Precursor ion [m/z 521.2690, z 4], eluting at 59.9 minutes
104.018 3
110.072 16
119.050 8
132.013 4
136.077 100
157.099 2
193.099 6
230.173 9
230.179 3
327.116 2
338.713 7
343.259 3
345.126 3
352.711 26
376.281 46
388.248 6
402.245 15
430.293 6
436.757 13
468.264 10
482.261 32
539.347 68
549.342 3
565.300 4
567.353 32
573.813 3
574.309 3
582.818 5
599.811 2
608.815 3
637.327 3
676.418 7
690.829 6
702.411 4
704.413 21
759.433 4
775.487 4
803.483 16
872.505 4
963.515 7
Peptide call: (tmt)-LSHHVC(cam)P(ox)SC(cam)GYYK(tmt) (75%) or something else (25%)
Observed mass: 2081.047 Da
Labelled peaks:
104.018 3 none
110.072 16 imm. H
119.050 8 none
132.013 4 none
136.077 100 imm. Y
157.099 2 none
193.099 6 none
230.173 9 cleaved tag
230.179 3 none
327.116 2 none
338.713 7 none
343.259 3 b1
345.126 3 none
352.711 26 b4^2+
376.281 46 y1
388.248 6 none
402.245 15 b5^2+
430.293 6 b2
436.757 13 none
468.264 10 none
482.261 32 b6^2+
539.347 68 y2
549.342 3 b3-H2O
565.300 4 none
567.353 32 b3
573.813 3 none
574.309 3 none
582.818 5 none
599.811 2 none
608.815 3 none
637.327 3 none
676.418 7 a4
690.829 6 b10^2+
702.411 4 y3
704.413 21 b4
759.433 4 y4
775.487 4 a5
803.483 16 b5
872.505 4 none
963.515 7 b6

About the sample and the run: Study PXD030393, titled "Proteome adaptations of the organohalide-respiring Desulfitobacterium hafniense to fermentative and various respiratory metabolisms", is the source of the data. Material from Desulfitobacterium hafniense DCB-2 was analysed. Cleaved with trypsin. Recorded with HCD fragmentation (instrument: Orbitrap Fusion Lumos).